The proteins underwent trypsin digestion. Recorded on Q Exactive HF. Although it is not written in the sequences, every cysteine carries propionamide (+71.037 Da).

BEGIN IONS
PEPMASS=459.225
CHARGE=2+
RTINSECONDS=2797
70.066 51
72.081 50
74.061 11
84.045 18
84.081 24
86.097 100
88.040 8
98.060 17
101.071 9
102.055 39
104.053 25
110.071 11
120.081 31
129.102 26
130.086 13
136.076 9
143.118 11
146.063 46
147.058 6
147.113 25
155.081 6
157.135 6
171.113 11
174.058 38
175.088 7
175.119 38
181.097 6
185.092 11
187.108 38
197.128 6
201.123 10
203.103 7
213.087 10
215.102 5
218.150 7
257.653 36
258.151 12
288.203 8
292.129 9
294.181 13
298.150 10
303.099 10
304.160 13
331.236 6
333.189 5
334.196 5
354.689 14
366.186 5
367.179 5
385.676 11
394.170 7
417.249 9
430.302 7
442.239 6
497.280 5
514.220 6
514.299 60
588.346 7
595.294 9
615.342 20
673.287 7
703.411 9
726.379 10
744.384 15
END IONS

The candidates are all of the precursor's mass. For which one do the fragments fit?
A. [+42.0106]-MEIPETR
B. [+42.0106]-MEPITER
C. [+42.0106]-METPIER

The peptide is [+42.0106]-METPIER (C). Ion matches (b and y): 5 for A, 6 for B and 9 for C.

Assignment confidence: 99%
Fragment assignments:
  70.066 immonium P
  74.061 immonium T
  84.045 immonium E-18
  86.097 immonium L/I
  102.055 immonium E
  104.053 immonium M
  146.063 a_1
  174.058 b_1
  175.119 y_1
  257.653 y_4^2
  303.099 b_2
  304.160 y_2
  417.249 y_3
  497.280 y_4-17
  514.299 y_4
  615.342 y_5
  726.379 y_6-18
  744.384 y_6